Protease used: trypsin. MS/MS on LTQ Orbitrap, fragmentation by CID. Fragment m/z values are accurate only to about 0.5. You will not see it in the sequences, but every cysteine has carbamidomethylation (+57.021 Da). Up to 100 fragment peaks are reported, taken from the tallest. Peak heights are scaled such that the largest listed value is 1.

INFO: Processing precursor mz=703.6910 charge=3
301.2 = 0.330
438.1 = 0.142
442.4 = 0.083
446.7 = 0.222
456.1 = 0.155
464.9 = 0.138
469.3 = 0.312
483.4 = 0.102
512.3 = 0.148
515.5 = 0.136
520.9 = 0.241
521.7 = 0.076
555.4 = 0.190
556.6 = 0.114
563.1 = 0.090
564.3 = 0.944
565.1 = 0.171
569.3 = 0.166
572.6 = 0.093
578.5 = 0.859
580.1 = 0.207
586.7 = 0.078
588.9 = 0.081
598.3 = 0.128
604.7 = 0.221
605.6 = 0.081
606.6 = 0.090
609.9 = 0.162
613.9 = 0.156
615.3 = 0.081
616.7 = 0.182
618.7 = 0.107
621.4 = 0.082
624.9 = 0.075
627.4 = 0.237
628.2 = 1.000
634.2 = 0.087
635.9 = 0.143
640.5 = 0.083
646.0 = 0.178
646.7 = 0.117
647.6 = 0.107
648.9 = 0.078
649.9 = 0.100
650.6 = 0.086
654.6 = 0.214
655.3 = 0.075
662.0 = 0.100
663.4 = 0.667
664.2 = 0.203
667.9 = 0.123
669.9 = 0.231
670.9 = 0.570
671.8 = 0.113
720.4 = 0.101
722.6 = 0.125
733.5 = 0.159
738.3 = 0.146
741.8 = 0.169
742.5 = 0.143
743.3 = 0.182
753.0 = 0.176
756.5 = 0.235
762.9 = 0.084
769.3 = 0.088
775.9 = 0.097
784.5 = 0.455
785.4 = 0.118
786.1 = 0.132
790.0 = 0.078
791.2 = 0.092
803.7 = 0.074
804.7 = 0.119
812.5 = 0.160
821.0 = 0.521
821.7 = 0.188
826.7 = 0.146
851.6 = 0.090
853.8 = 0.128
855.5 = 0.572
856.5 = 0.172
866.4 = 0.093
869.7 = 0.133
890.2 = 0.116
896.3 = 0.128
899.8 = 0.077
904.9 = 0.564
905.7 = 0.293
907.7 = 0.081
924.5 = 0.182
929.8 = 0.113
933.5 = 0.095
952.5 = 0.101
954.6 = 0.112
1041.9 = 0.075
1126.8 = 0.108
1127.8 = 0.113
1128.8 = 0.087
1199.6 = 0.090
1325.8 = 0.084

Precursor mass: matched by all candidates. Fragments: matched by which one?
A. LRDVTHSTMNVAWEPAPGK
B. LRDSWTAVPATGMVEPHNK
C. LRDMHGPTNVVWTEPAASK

A
Matched ions (b and y): 21 for A, 8 for B and 1 for C.

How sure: high, 99%
Fragment ions:
mz,ion
301.2,y3
469.3,y5
578.5,b10++
598.3,y6
628.2,b11++
663.4,b12++
756.5,b13++
762.9,y14++
784.5,y7
785.4,y7 isotope
821.0,b14++
855.5,y8
856.5,y8 isotope
869.7,b15++
904.9,b16++
954.6,y9
1199.6,y11
1325.8,b12